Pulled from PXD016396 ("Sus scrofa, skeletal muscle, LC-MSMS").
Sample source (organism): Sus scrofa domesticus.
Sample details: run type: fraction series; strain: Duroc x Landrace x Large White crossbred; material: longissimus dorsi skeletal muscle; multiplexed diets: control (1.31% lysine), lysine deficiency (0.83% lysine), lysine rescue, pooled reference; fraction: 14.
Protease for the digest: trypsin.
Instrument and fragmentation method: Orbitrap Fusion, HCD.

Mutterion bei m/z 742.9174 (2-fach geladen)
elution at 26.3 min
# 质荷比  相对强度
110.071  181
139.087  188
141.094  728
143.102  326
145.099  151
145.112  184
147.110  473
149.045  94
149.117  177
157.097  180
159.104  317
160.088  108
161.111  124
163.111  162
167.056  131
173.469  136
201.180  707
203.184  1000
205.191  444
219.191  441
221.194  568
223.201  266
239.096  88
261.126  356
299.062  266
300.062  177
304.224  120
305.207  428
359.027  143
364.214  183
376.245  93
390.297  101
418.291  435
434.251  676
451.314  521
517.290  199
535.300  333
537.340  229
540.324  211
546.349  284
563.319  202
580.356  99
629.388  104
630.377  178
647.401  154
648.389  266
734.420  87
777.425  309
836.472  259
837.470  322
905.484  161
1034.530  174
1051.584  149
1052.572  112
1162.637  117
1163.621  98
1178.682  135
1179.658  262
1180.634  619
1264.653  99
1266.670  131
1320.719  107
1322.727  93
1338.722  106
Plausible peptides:
  (itraq8)-ETIEQEK(itraq8) (prob. 99%)
PTMs: an iTRAQ 8-plex tag on the N-terminus and an iTRAQ 8-plex tag on K7; Explained intensity: 21%; Cleavages seen: 6 of 6; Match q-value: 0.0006; Residues whose order the peaks leave open: none
Fragment annotation: 451.314 y1 | 580.356 y2 | 837.470 y4 | 1051.584 y6 | 434.251 b1 | 535.300 b2 | 648.389 b3 | 777.425 b4 | 905.484 b5 | 1034.530 b6 | 517.290 b2-H2O | 630.377 b3-H2O | 734.420 prec-NH3++